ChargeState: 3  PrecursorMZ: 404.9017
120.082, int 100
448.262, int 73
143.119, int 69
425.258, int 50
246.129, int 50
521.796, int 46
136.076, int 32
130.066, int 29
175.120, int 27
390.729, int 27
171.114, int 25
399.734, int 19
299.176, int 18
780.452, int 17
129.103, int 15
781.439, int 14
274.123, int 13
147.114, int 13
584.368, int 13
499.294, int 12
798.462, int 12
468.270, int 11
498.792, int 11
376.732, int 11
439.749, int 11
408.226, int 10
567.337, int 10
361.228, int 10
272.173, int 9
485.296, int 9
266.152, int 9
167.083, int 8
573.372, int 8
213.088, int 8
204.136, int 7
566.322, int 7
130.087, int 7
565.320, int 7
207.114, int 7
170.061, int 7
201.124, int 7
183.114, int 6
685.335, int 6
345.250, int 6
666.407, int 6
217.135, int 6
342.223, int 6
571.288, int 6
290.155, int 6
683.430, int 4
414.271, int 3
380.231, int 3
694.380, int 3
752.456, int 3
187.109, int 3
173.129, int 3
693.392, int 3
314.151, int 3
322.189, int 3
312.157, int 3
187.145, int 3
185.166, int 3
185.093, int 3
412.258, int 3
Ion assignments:
* 175.120 = y1 +R
* 272.173 = y2 +P
* 485.296 = y4 +GR
* 584.368 = y5 +V
* 683.430 = y6 +V
* 342.223 = y6 2+
* 798.462 = y7 +S[+27.9949]
* 399.734 = y7 2+
* 448.262 = y8 2+ +P
* 299.176 = y8 3+
* 521.796 = y9 2+ +F
* 171.114 = b2 +AV
* 468.270 = y4-NH3
* 567.337 = y5-NH3
* 666.407 = y6-NH3
* 780.452 = y7-H2O
* 781.439 = y7-NH3
* 390.729 = y7-H2O 2+
* 439.749 = y8-NH3 2+
* 143.119 = a2
* 185.093 = internal-PS[+27.9949]-CO
* 213.088 = internal-PS[+27.9949]
* 312.157 = internal-PS[+27.9949]V
* 120.082 = Imm-F
Likeliest peptide: AVFPS[+27.9949]VVGRPR
Chance of being right: 90%
Lower-ranked matches: n/a
Mass error: +4.8 ppm
Bond coverage: 8 of 10
Precursor neutral mass: 1211.683 Da
Order not shown by the fragments: A1-V2, G8-R9

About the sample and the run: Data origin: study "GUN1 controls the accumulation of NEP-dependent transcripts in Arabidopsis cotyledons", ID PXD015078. Sample from Arabidopsis thaliana. Conditions of this sample: strain: Col-0; genotype: wild type; material: seedlings (cotyledons); treatment: none (no lincomycin); time: 6 days after sowing; extract: soluble protein fraction. The protease used was trypsin. Instrument used: Q Exactive.